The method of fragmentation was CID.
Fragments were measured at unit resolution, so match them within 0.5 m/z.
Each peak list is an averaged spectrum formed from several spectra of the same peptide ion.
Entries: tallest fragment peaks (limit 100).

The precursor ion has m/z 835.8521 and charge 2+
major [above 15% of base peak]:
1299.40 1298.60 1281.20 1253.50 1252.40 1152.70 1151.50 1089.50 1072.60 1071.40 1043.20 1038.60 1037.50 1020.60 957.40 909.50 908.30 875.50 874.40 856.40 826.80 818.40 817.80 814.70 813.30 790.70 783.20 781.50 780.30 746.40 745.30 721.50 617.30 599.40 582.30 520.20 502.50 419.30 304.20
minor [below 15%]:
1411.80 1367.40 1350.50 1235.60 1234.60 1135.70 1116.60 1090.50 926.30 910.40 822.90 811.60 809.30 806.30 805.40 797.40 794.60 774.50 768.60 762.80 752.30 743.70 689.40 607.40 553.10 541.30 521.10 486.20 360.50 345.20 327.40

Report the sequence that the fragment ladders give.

The precursor ion (m/z 835.8521, charge 2+) has a neutral mass of 1669.690 Da.

y ions read from the C-terminal end; the starting point is water plus a proton (19.018):
y2 304.20: +285.18 = maybe E + R, or V + W; order not shown
y3 419.30: +115.10 = D
y4 582.30: +163.00 = Y
y5 745.30: +163.00 = Y
y6 874.40: +129.10 = E
y7 1037.50: +163.10 = Y
y8 1151.50: +114.00 = N
y9 1298.60: +147.10 = F
y10 1411.80: +113.20 = L/I
The gap from the last y ion to the whole peptide (MH+) is 258.90, which corresponds to maybe C + R, or K/Q + M; order not shown

b ions: N-terminus first, starting mass one proton (1.007):
b ion 520.20: +519.19 = unidentified residues
b ion 797.40: +277.20 = maybe N + Y; order not shown
b ion 926.30: +128.90 = E
b ion 1089.50: +163.20 = Y

What the steps support is <gap 258.90>LFNYEYYD<gap 285.18>; they leave the rest open. Each L may be isoleucine.

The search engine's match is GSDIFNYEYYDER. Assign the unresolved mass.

GSD accounts for the 258.90 gap (calc. 259.080).
ER accounts for the 285.18 gap (calc. 285.144).
Calculated mass 1669.690 Da; observed 1669.690 Da.

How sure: confident, 99%
Peak labels: y2+ at 304.20 | a4+ at 345.20 | y3+ at 419.30 | b5+ at 520.20 | y4+ at 582.30 | b6-NH3+ at 617.30 | y5+ at 745.30 | y5+ iso1 at 746.40 | b7+ at 797.40 | precursor-H2O++ at 826.80 | y6-H2O+ at 856.40 | y6+ at 874.40 | y6+ iso1 at 875.50 | b8+ at 926.30 | y7+ at 1037.50 | y7+ iso1 at 1038.60 | b9-H2O+ at 1071.40 | b9-H2O+ iso1 at 1072.60 | b9+ at 1089.50 | b9+ iso1 at 1090.50 | y8+ at 1151.50 | y8+ iso1 at 1152.70 | b10-H2O+ at 1234.60 | b10-H2O+ iso1 at 1235.60 | y9+ at 1298.60 | y9+ iso1 at 1299.40 | b11-NH3+ at 1350.50 | y10+ at 1411.80